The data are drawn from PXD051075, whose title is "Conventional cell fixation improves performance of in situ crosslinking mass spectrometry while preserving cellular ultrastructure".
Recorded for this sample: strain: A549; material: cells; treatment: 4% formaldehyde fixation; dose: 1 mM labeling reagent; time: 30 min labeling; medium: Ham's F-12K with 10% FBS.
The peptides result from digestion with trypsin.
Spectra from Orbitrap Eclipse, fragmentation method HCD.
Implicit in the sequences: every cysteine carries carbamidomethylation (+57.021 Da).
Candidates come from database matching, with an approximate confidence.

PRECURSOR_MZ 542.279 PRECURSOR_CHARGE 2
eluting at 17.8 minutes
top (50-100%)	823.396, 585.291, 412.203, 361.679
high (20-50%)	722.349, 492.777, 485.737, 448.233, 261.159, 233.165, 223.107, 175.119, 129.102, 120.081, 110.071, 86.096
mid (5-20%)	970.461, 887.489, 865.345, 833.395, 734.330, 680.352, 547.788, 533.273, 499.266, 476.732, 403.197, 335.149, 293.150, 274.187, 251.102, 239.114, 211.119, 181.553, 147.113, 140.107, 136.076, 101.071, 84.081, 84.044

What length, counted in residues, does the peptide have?
Peptide length = 8 residues.

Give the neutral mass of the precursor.
The neutral mass is 1082.543 Da, from (m/z − 1.00728) × 2.

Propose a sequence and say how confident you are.
IFTHHLCR (prob. 99%)

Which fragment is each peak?
86.096 -> imm(L/I); 110.071 -> imm(H); 120.081 -> imm(F); 175.119 -> y_1; 211.119 -> int(TH-CO); 233.165 -> a_2; 239.114 -> int(TH); 261.159 -> b_2; 293.150 -> y_4(2+); 335.149 -> y_2; 361.679 -> y_5(2+); 403.197 -> y_6-H2O(2+); 412.203 -> y_6(2+); 448.233 -> y_3; 476.732 -> y_7-H2O(2+); 485.737 -> y_7(2+); 499.266 -> b_4; 533.273 -> parent-H2O(2+); 585.291 -> y_4; 722.349 -> y_5; 823.396 -> y_6; 970.461 -> y_7

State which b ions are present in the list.
b2 and b4.

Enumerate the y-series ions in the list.
y1, y2, y3, y4, y5, y6 and y7.

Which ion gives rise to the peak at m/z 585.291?
m/z 585.291 is y_4: the last 4 residues (HLCR), charge 1+.